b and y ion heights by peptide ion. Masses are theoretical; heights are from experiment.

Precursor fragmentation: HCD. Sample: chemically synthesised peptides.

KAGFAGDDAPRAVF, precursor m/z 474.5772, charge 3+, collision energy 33
166.086 47.51 [y1]
200.139 3.69 [b2]
238.137 1.27 [b5(2+)]
257.161 2.74 [b3]
265.155 1.40 [y2]
266.648 1.03 [b6(2+)]
295.176 10.08 [y5(2+)]
324.161 1.41 [b7(2+)]
330.695 0.59 [y6(2+)]
381.674 1.26 [b8(2+)]
388.208 0.26 [y7(2+)]
404.229 11.11 [b4]
474.233 2.21 [y9(2+)]
475.266 14.66 [b5]
492.293 3.72 [y4]
532.288 8.03 [b6]
543.770 15.04 [b11(2+)]
579.289 19.62 [b12(2+)]
589.346 100.00 [y5]
611.796 0.29 [y12(2+)]
628.823 14.77 [b13(2+)]
647.315 13.48 [b7]
660.383 11.05 [y6]
762.342 37.62 [b8]
775.410 6.27 [y7]
833.379 2.60 [b9]
890.437 1.02 [y8]
930.432 0.77 [b10]
947.458 0.83 [y9]
1157.570 0.27 [b12]

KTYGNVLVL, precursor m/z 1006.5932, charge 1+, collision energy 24
564.278 4.78 [b5]
663.346 26.76 [b6]
776.430 48.61 [b7]
777.451 3.16 [y7]
875.499 100.00 [b8]
878.498 5.37 [y8]

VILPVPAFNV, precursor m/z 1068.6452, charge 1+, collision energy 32
213.160 13.59 [b2]
232.129 2.82 [y2]
326.244 7.47 [b3]
379.198 10.50 [y3]
423.297 8.34 [b4]
547.287 100.00 [y5]
743.409 13.76 [y7]
856.493 5.98 [y8]

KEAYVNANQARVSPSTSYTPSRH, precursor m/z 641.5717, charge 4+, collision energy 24
156.077 7.68 [y1]
248.635 25.98 [y4(2+)]
258.145 1.43 [b2]
299.159 15.01 [y5(2+)]
380.690 10.53 [y6(2+)]
399.210 1.70 [y3]
424.206 8.97 [y7(2+)]
474.730 4.43 [y8(2+)]
492.245 2.20 [b4]
492.251 2.20 [y13(3+)]
496.263 100.00 [y4]
566.773 2.55 [y10(2+)]
591.314 2.13 [b5]
596.631 3.51 [y16(3+)]
597.310 41.19 [y5]
658.324 2.84 [y18(3+)]
672.855 3.75 [b12(2+)]
690.008 26.51 [b19(3+)]
691.347 2.22 [y19(3+)]
716.371 15.67 [b13(2+)]
760.374 15.28 [y6]
769.381 7.39 [y21(3+)]
803.403 5.51 [b22(3+)]
808.413 14.34 [b15(2+)]
812.395 9.41 [y22(3+)]
837.421 1.99 [y15(2+)]
847.406 7.10 [y7]
858.937 16.78 [b16(2+)]
894.443 10.14 [y16(2+)]
902.453 44.43 [b17(2+)]
983.984 23.23 [b18(2+)]
986.983 4.08 [y18(2+)]
1034.508 8.64 [b19(2+)]